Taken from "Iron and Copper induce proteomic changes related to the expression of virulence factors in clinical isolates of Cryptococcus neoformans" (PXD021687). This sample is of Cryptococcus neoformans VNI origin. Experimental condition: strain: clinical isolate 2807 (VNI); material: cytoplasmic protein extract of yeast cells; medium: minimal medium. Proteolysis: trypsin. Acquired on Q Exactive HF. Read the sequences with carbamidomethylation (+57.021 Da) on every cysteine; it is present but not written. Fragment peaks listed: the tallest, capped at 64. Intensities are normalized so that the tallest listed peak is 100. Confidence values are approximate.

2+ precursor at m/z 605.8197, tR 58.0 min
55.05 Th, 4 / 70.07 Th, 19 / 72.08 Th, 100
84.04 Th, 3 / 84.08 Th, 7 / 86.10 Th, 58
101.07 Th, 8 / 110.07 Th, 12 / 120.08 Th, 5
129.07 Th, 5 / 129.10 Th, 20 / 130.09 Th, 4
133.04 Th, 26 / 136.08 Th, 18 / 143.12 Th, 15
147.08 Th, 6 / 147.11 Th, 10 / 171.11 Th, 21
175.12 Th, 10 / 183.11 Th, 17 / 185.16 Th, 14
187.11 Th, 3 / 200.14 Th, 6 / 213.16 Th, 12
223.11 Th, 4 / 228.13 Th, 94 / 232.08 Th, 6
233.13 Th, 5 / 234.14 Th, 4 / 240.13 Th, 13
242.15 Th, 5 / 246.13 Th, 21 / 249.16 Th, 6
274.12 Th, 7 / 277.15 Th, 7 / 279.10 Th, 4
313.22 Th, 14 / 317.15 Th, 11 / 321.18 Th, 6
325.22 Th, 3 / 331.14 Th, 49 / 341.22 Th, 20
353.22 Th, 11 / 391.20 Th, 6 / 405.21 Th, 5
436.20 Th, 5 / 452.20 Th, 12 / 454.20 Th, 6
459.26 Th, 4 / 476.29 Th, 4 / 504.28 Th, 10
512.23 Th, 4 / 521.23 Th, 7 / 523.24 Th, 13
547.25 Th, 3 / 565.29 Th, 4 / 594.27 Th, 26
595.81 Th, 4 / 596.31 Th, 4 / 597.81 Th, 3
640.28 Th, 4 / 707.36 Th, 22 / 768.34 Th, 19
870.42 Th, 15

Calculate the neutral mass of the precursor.
1209.625 Da, i.e. (m/z − 1.00728) × 2.

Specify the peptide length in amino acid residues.
Number of residues: 12.

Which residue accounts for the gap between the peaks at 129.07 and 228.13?
Observed difference: 99.06. Matching residue: valine (V). Residue mass: 99.07.

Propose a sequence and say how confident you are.
GAVIYLASDSSK - firm, 99%

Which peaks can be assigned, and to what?
147.11  y1
234.14  y2
321.18  y3
436.20  y4
523.24  y5
594.27  y6
707.36  y7
870.42  y8
129.07  b2
228.13  b3
341.22  b4
504.28  b5
129.10  y1-H2O
130.09  y1-NH3
101.07  a2
200.14  a3
313.22  a4
476.29  a5
143.12  int. AV-CO
171.11  int. AV
185.16  int. VI-CO
213.16  int. VI
249.16  int. IY-CO
277.15  int. IY
72.08  immonium V
84.08  immonium K-NH3
86.10  immonium L/I
136.08  immonium Y

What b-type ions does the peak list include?
b2, b3, b4 and b5.

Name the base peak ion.
The signal at m/z 72.08 is annotated immonium V: the immonium ion of valine.

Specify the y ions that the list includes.
y1, y2, y3, y4, y5, y6, y7 and y8.